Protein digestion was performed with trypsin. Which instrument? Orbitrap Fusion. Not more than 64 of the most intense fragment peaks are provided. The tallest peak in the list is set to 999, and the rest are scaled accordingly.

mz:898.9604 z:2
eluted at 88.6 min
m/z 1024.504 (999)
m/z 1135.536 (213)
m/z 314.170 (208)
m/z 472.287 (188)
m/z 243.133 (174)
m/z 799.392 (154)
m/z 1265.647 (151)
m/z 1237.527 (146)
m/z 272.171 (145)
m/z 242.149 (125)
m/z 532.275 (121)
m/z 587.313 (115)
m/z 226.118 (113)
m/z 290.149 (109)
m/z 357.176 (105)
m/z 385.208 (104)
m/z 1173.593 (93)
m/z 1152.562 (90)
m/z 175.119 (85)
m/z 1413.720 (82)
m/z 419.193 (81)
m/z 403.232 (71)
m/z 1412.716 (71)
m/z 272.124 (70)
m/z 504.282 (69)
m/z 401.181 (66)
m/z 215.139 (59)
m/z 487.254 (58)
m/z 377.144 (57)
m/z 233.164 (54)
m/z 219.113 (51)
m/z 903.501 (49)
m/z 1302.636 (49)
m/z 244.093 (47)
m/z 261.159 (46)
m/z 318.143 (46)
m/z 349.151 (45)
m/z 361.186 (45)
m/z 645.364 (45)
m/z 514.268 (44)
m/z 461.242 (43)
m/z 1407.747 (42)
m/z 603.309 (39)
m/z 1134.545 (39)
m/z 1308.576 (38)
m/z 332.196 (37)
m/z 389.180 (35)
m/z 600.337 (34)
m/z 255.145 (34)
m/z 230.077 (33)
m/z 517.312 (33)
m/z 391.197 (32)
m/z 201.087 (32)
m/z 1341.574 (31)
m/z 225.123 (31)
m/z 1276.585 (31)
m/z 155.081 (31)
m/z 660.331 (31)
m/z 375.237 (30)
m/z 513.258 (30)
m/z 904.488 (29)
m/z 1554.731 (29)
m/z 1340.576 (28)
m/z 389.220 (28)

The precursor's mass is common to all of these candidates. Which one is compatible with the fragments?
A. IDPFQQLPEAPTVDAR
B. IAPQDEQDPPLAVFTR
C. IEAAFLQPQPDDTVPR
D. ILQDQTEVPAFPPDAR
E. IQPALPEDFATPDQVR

Best fit: C
b and y ions matched in the spectrum: 2 for A, 1 for B, 14 for C, 2 for D and 2 for E.

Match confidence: secure
Identified fragments: 175.119 (y1); 201.087 (internal EA); 215.139 (a2); 219.113 (internal AF); 225.123 (b2-18); 226.118 (internal QP); 233.164 (internal FL-28); 242.149 (internal LQ); 243.133 (b2); 255.145 (y2-17); 261.159 (internal FL); 272.124 (internal EAA); 272.171 (y2); 290.149 (internal AAF); 314.170 (b3); 332.196 (internal AFL); 385.208 (b4); 389.220 (internal FLQ); 403.232 (internal AAFL); 419.193 (internal EAAF); 472.287 (y4); 504.282 (a5); 514.268 (b5-18); 532.275 (b5); 587.313 (y5); 645.364 (b6); 799.392 (y7); 1024.504 (y9); 1134.545 (y10-18); 1135.536 (y10-17); 1152.562 (y10); 1265.647 (y11); 1412.716 (y12); 1413.720 (y12 M+1)
Probable co-eluting peptide: DGGFIAPGYDSDLDEAR (2+, m/z 899.40): 230.077 (b3); 377.144 (b4); 603.309 (y5); 1237.527 (y11); 1308.576 (b13)